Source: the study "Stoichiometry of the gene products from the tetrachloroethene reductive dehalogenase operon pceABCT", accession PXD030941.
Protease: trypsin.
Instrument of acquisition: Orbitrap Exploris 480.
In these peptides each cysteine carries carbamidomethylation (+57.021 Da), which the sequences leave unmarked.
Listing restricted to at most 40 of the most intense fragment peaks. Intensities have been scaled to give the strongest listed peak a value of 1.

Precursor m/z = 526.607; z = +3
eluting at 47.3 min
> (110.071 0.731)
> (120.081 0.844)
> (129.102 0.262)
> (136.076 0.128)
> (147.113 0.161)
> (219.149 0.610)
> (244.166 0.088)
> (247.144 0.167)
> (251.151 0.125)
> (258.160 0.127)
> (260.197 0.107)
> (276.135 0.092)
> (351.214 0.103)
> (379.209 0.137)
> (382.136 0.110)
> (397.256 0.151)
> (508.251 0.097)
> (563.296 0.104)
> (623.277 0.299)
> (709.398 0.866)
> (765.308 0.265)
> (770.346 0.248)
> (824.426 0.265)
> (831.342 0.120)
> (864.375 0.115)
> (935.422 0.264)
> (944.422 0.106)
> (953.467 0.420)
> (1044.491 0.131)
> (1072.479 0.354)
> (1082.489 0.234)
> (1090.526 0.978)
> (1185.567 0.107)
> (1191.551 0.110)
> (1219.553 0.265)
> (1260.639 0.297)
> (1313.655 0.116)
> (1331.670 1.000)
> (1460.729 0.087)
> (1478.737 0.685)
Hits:
  VFAGLHEDPSQHLK (secure, 99%)
Modifications: none
Chemical formula: C71H108N20O21
Calculated mass: 1576.7998 Da
Explained intensity: 72%
Cleavages seen: 10 of 13
Observed mass: 1576.799 Da
Termini: one end was not made by the enzyme
Peak identities: 110.071 [immonium H], 120.081 [immonium F], 129.102 [y(1)-H2O], 147.113 [y(1)], 219.149 [a(2)], 247.144 [b(2)], 251.151 [int. LH], 260.197 [y(2)], 276.135 [int. FAG], 379.209 [int. QHL], 382.136 [int. HED], 397.256 [y(3)], 563.296 [int. PSQHL], 709.398 [y(6)], 824.426 [y(7)], 953.467 [y(8)], 1090.526 [y(9)], 1260.639 [y(11)], 1313.655 [y(12)-H2O], 1331.670 [y(12)], 1460.729 [y(13)-H2O], 1478.737 [y(13)]